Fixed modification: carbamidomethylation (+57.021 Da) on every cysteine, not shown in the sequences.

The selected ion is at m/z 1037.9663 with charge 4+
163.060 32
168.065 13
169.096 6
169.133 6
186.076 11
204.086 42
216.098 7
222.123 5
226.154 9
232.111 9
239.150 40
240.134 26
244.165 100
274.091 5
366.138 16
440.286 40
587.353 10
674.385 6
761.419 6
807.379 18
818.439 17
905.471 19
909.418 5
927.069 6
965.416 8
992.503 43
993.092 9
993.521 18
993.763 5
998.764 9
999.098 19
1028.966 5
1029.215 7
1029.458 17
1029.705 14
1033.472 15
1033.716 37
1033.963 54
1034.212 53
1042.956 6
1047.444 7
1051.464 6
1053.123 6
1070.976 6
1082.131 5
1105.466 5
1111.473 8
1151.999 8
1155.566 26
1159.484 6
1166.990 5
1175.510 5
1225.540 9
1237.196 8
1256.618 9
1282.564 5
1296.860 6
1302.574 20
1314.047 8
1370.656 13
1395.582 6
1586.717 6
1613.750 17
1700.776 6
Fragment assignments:
| m/z | ion |
|---|---|
| 244.165 | y2 +PK |
| 440.286 | y4 +PV |
| 587.353 | y5 +F |
| 674.385 | y6 +S |
| 761.419 | y7 +S |
| 818.439 | y8 +G |
| 905.471 | y9 +S |
| 992.503 | y10 +S |
| 1155.566 | y11 +Y |
| 1256.618 | y12 +T |
| 1370.656 | y13 +N |
| 1586.717 | y15 +SE |
| 1700.776 | y16 +N |
| 1051.464 | b19++ |
| 1175.510 | b21++ +TM(ox) |
| 927.069 | b25+++ |
| 998.764 | b27+++ +NT |
| 1053.123 | b28+++ +Y |
| 1082.131 | b29+++ +S |
| 1237.196 | b34+++ |
| 1302.574 | b36+++ +PV |
| 226.154 | y2-H2O |
| 239.150 | b2-H2O |
| 240.134 | b2-NH3 |
| 169.096 | b3-NH3++ |
| 1042.956 | b19-NH3++ |
| 1166.990 | b21-NH3++ |
| 1033.472 | prec-H2O++++ |
| 1033.716 | prec-NH3++++ |
| 216.098 | internal-NT |
| 999.098 | b27+++ isotope |
| 1033.963 | prec-NH3++++ isotope |
| 1034.212 | prec-NH3++++ 2nd isotope |
Interpretation: QKPATETSMNTASHSLCEQTM(ox)VNSENTYSSGSSFPVPK (confidence 0.65); else QKPATETSM(ox)NTASHSLCEQTMVNSENTYSSGSSFPVPK (confidence 0.25)

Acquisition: Proteolytic enzyme: trypsin. Fragmentation method: HCD.